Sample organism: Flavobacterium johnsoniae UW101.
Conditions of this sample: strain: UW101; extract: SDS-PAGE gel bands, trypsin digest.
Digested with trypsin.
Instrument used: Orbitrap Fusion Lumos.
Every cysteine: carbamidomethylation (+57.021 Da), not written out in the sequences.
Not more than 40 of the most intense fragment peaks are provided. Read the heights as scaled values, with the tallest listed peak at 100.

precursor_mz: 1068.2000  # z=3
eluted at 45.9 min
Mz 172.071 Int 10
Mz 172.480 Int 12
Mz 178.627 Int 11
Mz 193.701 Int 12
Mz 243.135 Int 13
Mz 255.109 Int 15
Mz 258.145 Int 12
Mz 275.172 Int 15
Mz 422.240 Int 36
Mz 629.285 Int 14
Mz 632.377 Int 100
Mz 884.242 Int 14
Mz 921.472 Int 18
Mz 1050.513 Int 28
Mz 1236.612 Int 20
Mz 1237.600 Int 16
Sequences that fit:
  GNTVTIDKIEGFSSGAIEFSVESSDPLFQK	weak, 60%
  none of these	weak, 40%
Measured neutral mass: 3201.578 Da
Peak identities:
172.071  b2
243.135  int. IE
255.109  b3-H2O
258.145  y2-NH3
275.172  y2
422.240  y3
632.377  y5
921.472  y8
1050.513  y9
1236.612  y11